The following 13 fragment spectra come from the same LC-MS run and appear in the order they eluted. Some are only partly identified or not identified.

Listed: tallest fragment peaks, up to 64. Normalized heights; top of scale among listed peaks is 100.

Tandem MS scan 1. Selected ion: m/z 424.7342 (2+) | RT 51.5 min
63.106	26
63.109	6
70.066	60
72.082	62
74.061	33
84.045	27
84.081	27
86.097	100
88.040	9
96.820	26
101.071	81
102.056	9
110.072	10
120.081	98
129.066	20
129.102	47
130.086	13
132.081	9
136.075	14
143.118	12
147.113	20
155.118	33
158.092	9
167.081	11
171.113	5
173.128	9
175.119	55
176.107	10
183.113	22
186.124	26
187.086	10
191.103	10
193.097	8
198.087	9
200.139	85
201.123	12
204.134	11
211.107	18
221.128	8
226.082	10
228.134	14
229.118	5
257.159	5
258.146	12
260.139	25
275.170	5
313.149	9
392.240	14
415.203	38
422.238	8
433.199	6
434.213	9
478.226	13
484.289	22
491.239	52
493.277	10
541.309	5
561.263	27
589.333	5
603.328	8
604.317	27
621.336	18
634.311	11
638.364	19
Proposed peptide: [Carbamidomethyl]-AVQAFQK
Probability correct: 70%
Alternatives: other (prob. 30%)
Neutral mass: 847.454 Da
Assigned peaks: 72.082 (imm. V); 84.045 (imm. Q-NH3); 84.081 (imm. K-NH3); 101.071 (a(1)+); 120.081 (imm. F); 129.066 (b(1)+); 129.102 (y(1)-H2O+); 130.086 (y(1)-NH3+); 147.113 (y(1)+); 200.139 (a(2)+); 228.134 (b(2)+); 257.159 (y(2)-H2O+); 258.146 (y(2)-NH3+); 275.170 (y(2)+); 422.238 (y(3)+); 493.277 (y(4)+); 621.336 (y(5)+)

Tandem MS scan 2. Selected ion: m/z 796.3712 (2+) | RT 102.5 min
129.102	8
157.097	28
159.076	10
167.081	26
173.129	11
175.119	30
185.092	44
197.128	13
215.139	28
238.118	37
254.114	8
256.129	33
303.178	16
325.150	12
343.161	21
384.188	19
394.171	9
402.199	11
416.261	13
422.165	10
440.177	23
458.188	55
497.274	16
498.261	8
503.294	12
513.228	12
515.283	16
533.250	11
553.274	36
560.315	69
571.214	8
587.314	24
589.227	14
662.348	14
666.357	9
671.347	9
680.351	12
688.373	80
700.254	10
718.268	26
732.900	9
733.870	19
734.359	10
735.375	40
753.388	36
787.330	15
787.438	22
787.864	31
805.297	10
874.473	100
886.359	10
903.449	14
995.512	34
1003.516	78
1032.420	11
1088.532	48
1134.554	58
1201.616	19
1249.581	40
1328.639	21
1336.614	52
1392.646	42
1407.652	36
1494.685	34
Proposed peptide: PSASDMESVQGSIQR
Probability correct: 99%
Monoisotopic mass: 1590.7308 Da | Share of listed intensity explained: 65% | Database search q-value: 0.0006 | Neutral mass: 1590.728 Da | Residues the ladder does not order: none
Assigned peaks: 157.097 (a(2)+); 159.076 (int SA); 167.081 (b(2)-H2O+); 175.119 (y(1)+); 185.092 (b(2)+); 238.118 (b(3)-H2O+); 256.129 (b(3)+); 303.178 (y(2)+); 325.150 (b(4)-H2O+); 343.161 (b(4)+); 416.261 (y(3)+); 440.177 (b(5)-H2O+); 458.188 (b(5)+); 503.294 (y(4)+); 560.315 (y(5)+); 571.214 (b(6)-H2O+); 589.227 (b(6)+); 671.347 (y(6)-NH3+); 688.373 (y(6)+); 700.254 (b(7)-H2O+); 718.268 (b(7)+); 787.438 (y(7)+); 787.864 (parent-NH3++); 805.297 (b(8)+); 874.473 (y(8)+); 886.359 (b(9)-H2O+); 1003.516 (y(9)+); 1032.420 (b(10)+); 1134.554 (y(10)+); 1249.581 (y(11)+); 1336.614 (y(12)+); 1407.652 (y(13)+); 1494.685 (y(14)+)

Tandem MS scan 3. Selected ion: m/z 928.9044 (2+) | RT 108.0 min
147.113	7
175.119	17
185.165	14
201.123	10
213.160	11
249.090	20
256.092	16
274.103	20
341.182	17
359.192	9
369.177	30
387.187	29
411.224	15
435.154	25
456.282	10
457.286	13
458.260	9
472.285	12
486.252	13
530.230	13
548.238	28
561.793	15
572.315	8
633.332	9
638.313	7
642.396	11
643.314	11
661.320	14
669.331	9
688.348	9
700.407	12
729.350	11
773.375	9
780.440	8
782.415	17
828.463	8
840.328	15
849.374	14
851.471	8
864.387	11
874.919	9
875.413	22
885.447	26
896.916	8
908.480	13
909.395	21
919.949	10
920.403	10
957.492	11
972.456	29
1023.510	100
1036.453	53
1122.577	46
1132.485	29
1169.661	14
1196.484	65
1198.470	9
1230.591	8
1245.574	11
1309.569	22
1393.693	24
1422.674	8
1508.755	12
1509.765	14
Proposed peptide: M[Oxidation]TGELIC[Carbamidomethyl]PVAM[Dioxidation]ENGMR
Probability correct: 25%
Alternatives: M[Oxidation]TGELIC[Carbamidomethyl]PVAMENGM[Dioxidation]R (prob. 10%); other (prob. 65%)
The doubt is over which residue is modified.
Neutral mass: 1855.794 Da
Assigned peaks, assuming the first: 175.119 (y(1)+); 249.090 (b(2)+); 435.154 (b(4)+); 530.230 (b(5)-H2O+); 548.238 (b(5)+); 643.314 (b(6)-H2O+); 661.320 (b(6)+); 840.328 (y(7)+); 1036.453 (y(9)+); 1196.484 (y(10)+); 1309.569 (y(11)+)

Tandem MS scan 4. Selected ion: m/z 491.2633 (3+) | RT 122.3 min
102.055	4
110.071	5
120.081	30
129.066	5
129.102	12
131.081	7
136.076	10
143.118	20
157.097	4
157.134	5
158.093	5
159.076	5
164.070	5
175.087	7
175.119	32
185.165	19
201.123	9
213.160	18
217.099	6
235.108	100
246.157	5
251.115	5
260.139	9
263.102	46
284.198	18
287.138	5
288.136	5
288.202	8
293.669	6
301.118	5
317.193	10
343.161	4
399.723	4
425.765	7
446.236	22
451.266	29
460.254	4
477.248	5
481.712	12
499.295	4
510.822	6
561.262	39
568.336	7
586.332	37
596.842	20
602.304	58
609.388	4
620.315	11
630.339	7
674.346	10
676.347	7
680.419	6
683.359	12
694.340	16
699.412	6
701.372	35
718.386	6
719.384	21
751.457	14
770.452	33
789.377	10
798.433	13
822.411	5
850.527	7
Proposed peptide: [Carbamidomethyl]-LKEALADLDEAAR
Probability correct: 50%
Alternatives: LK[Carbamidomethyl]EALADLDEAAR (prob. 15%); LKE[Carbamidomethyl]ALADLDEAAR (prob. 5%); other (prob. 30%)
The doubt is over which residue is modified.
Neutral mass: 1470.768 Da
Assigned peaks, assuming the first: 102.055 (imm. E); 143.118 (a(1)+); 158.093 (y(1)-NH3+); 175.119 (y(1)+); 246.157 (y(2)+); 317.193 (y(3)+); 399.723 (b(7)++); 446.236 (y(4)+); 561.262 (y(5)+); 674.346 (y(6)+); 789.377 (y(7)+); 798.433 (b(7)+)

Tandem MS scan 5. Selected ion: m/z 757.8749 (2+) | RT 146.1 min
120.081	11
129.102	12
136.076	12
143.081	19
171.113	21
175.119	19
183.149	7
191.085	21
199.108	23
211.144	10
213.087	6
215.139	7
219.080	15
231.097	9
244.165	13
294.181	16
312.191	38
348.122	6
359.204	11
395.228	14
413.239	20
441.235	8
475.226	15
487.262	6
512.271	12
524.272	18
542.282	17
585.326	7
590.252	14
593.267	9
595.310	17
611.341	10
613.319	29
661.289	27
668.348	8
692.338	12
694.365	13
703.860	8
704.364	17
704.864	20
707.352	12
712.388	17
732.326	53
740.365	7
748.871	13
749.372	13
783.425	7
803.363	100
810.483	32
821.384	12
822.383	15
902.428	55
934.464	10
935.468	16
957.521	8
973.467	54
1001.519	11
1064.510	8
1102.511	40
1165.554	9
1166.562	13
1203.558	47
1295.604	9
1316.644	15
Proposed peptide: TPLTEAVAAADS[Formyl]QGR
Probability correct: 85%
Alternatives: other (prob. 15%)
Monoisotopic mass: 1513.7373 Da | Share of listed intensity explained: 70% | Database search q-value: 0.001 | Neutral mass: 1513.735 Da | Residues the ladder does not order: S12-G14
Assigned peaks: 143.081 (int AA); 171.113 (a(2)+); 175.119 (y(1)+); 183.149 (int PL-CO); 199.108 (b(2)+); 211.144 (int PL); 213.087 (int TE-H2O); 215.139 (int LT); 231.097 (int TE); 294.181 (b(3)-H2O+); 312.191 (b(3)+); 395.228 (b(4)-H2O+); 413.239 (b(4)+); 441.235 (int PLTE); 475.226 (y(4)+); 512.271 (int PLTEA); 524.272 (b(5)-H2O+); 542.282 (b(5)+); 585.326 (a(6)+); 590.252 (y(5)+); 595.310 (b(6)-H2O+); 611.341 (int PLTEAV); 613.319 (b(6)+); 661.289 (y(6)+); 707.352 (y(14)++); 712.388 (b(7)+); 732.326 (y(7)+); 748.871 (parent-H2O++); 749.372 (parent-H2O++ isotope); 783.425 (b(8)+); 803.363 (y(8)+); 902.428 (y(9)+); 973.467 (y(10)+); 1102.511 (y(11)+); 1203.558 (y(12)+); 1316.644 (y(13)+)

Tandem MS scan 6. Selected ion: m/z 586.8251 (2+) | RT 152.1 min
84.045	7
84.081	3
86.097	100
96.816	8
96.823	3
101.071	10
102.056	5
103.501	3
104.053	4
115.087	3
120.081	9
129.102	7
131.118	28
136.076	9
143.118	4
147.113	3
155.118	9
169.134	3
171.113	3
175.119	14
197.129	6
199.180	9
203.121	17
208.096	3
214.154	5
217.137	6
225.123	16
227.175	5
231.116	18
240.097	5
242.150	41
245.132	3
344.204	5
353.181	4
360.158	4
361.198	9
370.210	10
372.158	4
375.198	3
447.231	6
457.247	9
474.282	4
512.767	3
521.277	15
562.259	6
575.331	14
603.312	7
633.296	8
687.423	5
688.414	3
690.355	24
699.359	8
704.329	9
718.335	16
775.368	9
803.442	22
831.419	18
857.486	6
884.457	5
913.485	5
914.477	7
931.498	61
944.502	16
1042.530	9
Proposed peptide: LQQIDTLWR
Probability correct: 99%
Monoisotopic mass: 1171.6350 Da | Share of listed intensity explained: 53% | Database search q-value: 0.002 | Neutral mass: 1171.636 Da | Residues the ladder does not order: L1-Q2
Assigned peaks: 84.045 (imm. Q-NH3); 86.097 (imm. L/I); 101.071 (imm. Q); 175.119 (y(1)+); 214.154 (a(2)+); 225.123 (b(2)-NH3+); 242.150 (b(2)+); 353.181 (b(3)-NH3+); 361.198 (y(2)+); 370.210 (b(3)+); 474.282 (y(3)+); 521.277 (y(8)-H2O++); 575.331 (y(4)+); 690.355 (y(5)+); 803.442 (y(6)+); 913.485 (y(7)-H2O+); 914.477 (y(7)-NH3+); 931.498 (y(7)+); 1042.530 (y(8)-NH3+)

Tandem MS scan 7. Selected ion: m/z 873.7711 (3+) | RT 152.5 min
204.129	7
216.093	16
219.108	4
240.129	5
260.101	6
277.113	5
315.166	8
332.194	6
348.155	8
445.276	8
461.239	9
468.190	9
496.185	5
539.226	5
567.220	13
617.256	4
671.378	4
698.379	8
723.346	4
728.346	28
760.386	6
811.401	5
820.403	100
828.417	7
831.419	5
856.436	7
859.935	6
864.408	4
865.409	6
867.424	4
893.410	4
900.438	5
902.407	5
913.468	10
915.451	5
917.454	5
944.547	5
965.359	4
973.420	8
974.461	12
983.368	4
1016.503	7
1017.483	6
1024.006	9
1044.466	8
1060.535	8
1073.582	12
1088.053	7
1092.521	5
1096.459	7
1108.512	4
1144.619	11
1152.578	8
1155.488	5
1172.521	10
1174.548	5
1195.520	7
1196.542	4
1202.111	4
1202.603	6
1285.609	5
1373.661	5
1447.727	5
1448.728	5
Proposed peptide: SQVEKVDNPATFELFGKPGHFDR at M+1
Probability correct: 99%
Monoisotopic mass: 2617.2925 Da | Share of listed intensity explained: 27% | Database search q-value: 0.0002 | Neutral mass: 2618.291 Da (M+1 peak) | Residues the ladder does not order: S1-Q2, D7-N8, A10-E13, P18-H20, F21-R23
Assigned peaks: 219.108 (y(3)++); 315.166 (b(3)+); 671.378 (b(6)+); 723.346 (b(13)++); 728.346 (y(6)+); 811.401 (y(14)++); 856.436 (y(7)+); 859.935 (y(15)++); 867.424 (parent-H2O+++); 900.438 (b(8)+); 913.468 (y(8)+); 974.461 (y(17)++); 1024.006 (y(18)++); 1060.535 (y(9)+); 1088.053 (y(19)++); 1152.578 (y(20)++); 1202.111 (y(21)++); 1202.603 (y(21)++ isotope); 1285.609 (y(11)-NH3+)

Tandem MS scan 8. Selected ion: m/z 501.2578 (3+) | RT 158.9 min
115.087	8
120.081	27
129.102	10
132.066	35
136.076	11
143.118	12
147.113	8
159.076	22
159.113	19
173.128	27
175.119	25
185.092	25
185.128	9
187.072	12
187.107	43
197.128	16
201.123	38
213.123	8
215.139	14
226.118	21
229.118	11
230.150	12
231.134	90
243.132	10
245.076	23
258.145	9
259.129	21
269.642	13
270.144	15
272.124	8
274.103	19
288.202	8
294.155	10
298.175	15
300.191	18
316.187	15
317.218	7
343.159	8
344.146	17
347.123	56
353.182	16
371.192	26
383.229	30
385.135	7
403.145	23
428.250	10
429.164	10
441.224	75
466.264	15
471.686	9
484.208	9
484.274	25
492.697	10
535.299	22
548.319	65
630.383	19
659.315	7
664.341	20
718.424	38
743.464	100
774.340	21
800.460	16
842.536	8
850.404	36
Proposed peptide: HGVFPLGEEFNVR at M+1
Probability correct: 99%
Monoisotopic mass: 1499.7521 Da | Share of listed intensity explained: 17% | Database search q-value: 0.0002 | Neutral mass: 1500.752 Da (M+1 peak) | Residues the ladder does not order: H1-V3, G7-E8, F10-V12
Assigned peaks: 120.081 (imm. F); 175.119 (y(1)+); 269.642 (b(5)++); 270.144 (b(5)++ isotope); 294.155 (b(3)+); 441.224 (b(4)+); 535.299 (y(4)+); 664.341 (y(5)+); 850.404 (y(7)+)

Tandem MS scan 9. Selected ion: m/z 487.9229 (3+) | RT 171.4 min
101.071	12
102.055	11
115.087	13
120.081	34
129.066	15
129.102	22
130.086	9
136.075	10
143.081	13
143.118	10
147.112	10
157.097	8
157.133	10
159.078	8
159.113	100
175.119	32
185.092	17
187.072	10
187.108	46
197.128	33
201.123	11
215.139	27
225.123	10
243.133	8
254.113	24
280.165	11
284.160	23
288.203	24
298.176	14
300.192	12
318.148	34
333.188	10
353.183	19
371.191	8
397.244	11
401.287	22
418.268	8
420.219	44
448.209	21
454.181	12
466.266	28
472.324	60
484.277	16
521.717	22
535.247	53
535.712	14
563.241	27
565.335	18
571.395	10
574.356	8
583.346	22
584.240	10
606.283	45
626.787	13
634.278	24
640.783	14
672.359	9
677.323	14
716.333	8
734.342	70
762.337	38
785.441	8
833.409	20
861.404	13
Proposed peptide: unassigned
Neutral mass: 1460.747 Da

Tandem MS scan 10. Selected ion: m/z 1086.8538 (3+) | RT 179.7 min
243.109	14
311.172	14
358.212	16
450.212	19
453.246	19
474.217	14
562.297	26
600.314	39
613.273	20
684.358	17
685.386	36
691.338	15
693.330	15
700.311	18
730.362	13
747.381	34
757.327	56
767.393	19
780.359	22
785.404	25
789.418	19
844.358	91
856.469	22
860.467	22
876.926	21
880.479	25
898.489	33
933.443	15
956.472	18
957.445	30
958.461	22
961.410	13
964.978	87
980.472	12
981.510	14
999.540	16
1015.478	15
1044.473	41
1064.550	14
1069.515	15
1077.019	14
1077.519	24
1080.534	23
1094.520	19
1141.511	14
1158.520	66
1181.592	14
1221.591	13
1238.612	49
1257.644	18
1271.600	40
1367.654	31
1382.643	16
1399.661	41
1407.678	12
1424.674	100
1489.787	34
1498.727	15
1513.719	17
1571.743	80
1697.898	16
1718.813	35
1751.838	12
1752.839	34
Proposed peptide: LASDSPLTLTTEESGEQVQLNSLSGSYQM[Oxidation]R at M+1
Probability correct: 98%
Monoisotopic mass: 3256.5405 Da | Share of listed intensity explained: 40% | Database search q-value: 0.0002 | Neutral mass: 3257.540 Da (M+1 peak) | Residues the ladder does not order: L1-S5, P6-L7, T11-Q17, Q28-R30
Assigned peaks: 450.212 (y(3)+); 474.217 (b(5)+); 613.273 (y(4)+); 684.358 (b(7)+); 691.338 (y(12)-H2O++); 693.330 (y(6)-CH4SO+); 700.311 (y(5)+); 757.327 (y(6)+); 767.393 (b(8)-H2O+); 780.359 (y(7)-CH4SO+); 785.404 (b(8)+); 844.358 (y(7)+); 880.479 (b(9)-H2O+); 898.489 (b(9)+); 957.445 (y(8)+); 980.472 (y(9)-CH4SO+); 981.510 (b(10)-H2O+); 999.540 (b(10)+); 1044.473 (y(9)+); 1094.520 (y(10)-CH4SO+); 1158.520 (y(10)+); 1271.600 (y(11)+); 1382.643 (y(12)-NH3+); 1399.661 (y(12)+); 1498.727 (y(13)+)

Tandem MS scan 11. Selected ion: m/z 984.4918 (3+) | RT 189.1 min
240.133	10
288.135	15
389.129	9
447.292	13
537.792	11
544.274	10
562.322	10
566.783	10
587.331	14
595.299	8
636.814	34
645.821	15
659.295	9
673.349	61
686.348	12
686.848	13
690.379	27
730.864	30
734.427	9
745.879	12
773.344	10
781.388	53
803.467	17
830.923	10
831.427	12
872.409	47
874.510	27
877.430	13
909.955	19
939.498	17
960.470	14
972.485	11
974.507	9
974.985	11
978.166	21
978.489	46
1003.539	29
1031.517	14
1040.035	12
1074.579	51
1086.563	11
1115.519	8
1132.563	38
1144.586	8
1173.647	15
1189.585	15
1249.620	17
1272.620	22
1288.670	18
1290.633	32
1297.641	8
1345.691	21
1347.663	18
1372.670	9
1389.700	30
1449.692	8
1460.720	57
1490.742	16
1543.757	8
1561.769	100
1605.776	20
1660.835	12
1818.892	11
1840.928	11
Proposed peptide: KQTGEDNVLFGTVTN[Deamidated]GDVAEAIQDATKK at M+1
Probability correct: 90%
Monoisotopic mass: 2949.4567 Da | Share of listed intensity explained: 88% | Neutral mass: 2950.454 Da (M+1 peak) | Residues the ladder does not order: K1-Q2, T3-E5, L9-F10, A25-K28
Assigned peaks: 240.133 (b(2)-NH3+); 389.129 (int TN[Deamidated]GD); 447.292 (y(4)+); 537.792 (y(10)++); 544.274 (b(5)+); 562.322 (y(5)+); 566.783 (b(10)++); 587.331 (y(11)++); 595.299 (b(11)++); 636.814 (b(12)-H2O++); 645.821 (b(12)++); 659.295 (b(6)+); 673.349 (y(13)++); 686.348 (b(13)-H2O++); 686.848 (b(13)-NH3++); 690.379 (y(6)+); 730.864 (y(14)++); 745.879 (b(14)++); 773.344 (b(7)+); 781.388 (y(15)++); 803.467 (y(7)+); 830.923 (y(16)++); 831.427 (y(16)++ isotope); 872.409 (b(8)+); 874.510 (y(8)+); 909.955 (y(18)++); 974.985 (y(19)-NH3++); 978.166 (parent-H2O+++); 978.489 (parent-NH3+++); 1003.539 (y(9)+); 1031.517 (y(20)-NH3++); 1040.035 (y(20)++); 1074.579 (y(10)+); 1132.563 (b(10)+); 1173.647 (y(11)+); 1189.585 (b(11)+); 1272.620 (b(12)-H2O+); 1288.670 (y(12)+); 1290.633 (b(12)+); 1345.691 (y(13)+); 1347.663 (y(26)++); 1372.670 (b(13)-NH3+); 1389.700 (b(13)+); 1460.720 (y(14)+); 1490.742 (b(14)+); 1543.757 (y(15)-H2O+); 1561.769 (y(15)+); 1605.776 (b(15)+); 1660.835 (y(16)+); 1818.892 (y(18)+)

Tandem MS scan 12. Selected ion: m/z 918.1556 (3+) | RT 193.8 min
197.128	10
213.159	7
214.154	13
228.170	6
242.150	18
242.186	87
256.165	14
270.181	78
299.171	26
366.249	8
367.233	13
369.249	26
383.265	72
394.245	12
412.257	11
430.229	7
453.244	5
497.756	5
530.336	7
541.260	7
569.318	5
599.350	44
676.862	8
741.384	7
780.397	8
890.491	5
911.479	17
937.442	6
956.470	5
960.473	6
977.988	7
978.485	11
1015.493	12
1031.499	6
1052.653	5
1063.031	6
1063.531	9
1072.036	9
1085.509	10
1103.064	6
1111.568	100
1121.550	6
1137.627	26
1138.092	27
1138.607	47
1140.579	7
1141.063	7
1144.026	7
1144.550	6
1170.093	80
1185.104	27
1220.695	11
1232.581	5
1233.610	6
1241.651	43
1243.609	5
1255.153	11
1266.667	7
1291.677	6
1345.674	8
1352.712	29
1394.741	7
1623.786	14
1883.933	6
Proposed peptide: QLGIPVLGVAENM[Oxidation]SAFIPPDRPEQR at M+2
Probability correct: 90%
Monoisotopic mass: 2749.4221 Da | Share of listed intensity explained: 47% | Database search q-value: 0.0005 | Neutral mass: 2751.445 Da (M+2 peak) | Residues the ladder does not order: Q1-L2, G8-V9, A10-N12, M13-I17, P18-R21, P22-R25
Assigned peaks: 214.154 (a(2)+); 242.150 (b(2)+); 270.181 (int VLG); 299.171 (b(3)+); 367.233 (int GIPV); 369.249 (int VLGV); 394.245 (b(4)-H2O+); 412.257 (b(4)+); 497.756 (y(8)++); 780.397 (y(13)++); 911.479 (parent-H2O+++); 937.442 (y(16)++); 977.988 (y(17)-H2O++); 978.485 (y(17)-NH3++); 1015.493 (y(18)++); 1063.031 (y(19)-H2O++); 1063.531 (y(19)-NH3++); 1072.036 (y(19)++); 1103.064 (b(21)-NH3++); 1111.568 (b(21)++); 1121.550 (y(20)++); 1138.092 (y(21)-CH4SO++); 1170.093 (y(21)++); 1255.153 (y(23)++); 1394.741 (y(12)-H2O+)

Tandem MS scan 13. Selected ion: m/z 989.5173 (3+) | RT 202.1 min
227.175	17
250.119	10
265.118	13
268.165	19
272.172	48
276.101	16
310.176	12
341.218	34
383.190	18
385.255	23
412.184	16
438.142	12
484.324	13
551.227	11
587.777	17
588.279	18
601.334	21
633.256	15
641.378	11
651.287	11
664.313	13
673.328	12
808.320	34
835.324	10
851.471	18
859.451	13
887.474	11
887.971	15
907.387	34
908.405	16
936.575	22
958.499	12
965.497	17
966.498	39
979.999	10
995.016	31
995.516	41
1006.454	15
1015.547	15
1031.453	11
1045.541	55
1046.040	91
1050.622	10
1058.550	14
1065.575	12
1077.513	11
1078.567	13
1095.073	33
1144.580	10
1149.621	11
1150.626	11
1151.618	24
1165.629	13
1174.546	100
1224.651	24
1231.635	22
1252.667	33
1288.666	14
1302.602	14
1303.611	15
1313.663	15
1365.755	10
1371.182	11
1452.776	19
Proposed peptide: LINYC[Carbamidomethyl]LVTGGTGPLDELAINGQKEVYK at M+1
Probability correct: 99%
Monoisotopic mass: 2964.5267 Da | Share of listed intensity explained: 42% | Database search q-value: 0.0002 | Neutral mass: 2965.530 Da (M+1 peak) | Residues the ladder does not order: G10-T11, G12-L17, A18-I19, G21-V25, Y26-K27
Assigned peaks: 227.175 (b(2)+); 268.165 (int GPL); 310.176 (y(2)+); 341.218 (b(3)+); 383.190 (int GPLD); 438.142 (int NYC[Carbamidomethyl]); 551.227 (int INYC[Carbamidomethyl]); 664.313 (b(5)+); 851.471 (y(7)+); 887.474 (y(16)++); 887.971 (y(16)++ isotope); 965.497 (y(8)+); 966.498 (y(18)++); 995.016 (y(19)++); 995.516 (y(19)++ isotope); 1045.541 (y(20)++); 1046.040 (y(20)++ isotope); 1095.073 (y(21)++); 1149.621 (y(10)+); 1150.626 (y(10)+ isotope); 1151.618 (y(22)++); 1231.635 (y(23)++)

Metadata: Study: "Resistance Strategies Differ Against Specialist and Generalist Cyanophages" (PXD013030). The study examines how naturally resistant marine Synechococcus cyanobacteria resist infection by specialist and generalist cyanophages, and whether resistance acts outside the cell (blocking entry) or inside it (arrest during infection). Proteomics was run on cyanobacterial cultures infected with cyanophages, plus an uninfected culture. Experimental condition: organism: Synechococcus; treatment: uninfected. Proteins were proteolysed with trypsin. Precursors were fragmented using HCD; instrument: Q Exactive.